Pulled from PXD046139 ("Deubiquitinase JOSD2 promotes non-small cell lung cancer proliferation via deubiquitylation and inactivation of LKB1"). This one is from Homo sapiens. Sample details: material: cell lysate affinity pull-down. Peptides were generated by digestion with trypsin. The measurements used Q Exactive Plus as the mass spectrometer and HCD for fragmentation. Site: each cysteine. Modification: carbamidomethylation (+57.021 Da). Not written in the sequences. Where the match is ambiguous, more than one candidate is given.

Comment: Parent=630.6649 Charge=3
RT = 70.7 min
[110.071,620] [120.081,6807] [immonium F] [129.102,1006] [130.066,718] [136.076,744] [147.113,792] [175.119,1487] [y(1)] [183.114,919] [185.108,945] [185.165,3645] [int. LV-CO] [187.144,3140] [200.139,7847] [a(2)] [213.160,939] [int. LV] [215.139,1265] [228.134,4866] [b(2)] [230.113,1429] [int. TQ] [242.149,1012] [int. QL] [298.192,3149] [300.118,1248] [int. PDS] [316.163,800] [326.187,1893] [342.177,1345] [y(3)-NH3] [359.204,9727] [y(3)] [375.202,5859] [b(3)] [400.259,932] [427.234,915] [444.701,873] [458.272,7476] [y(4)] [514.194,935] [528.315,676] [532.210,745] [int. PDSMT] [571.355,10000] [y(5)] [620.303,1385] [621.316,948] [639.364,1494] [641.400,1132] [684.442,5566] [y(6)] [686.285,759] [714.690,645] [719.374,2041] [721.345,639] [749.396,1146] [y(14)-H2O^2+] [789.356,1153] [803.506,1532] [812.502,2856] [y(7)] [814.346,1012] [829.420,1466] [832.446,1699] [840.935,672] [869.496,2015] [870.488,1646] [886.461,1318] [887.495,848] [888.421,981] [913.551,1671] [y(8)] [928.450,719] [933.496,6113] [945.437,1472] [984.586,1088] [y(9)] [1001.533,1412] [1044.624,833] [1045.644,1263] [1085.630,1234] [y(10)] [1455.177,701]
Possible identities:
1. NLFPDSMTATQLLVPSR	0.99
Calculated mass: 1888.9717 Da
Explained intensity: 58%
Bond coverage: 11 of 16
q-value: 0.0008
Organism: Homo sapiens
Observed mass: 1888.973 Da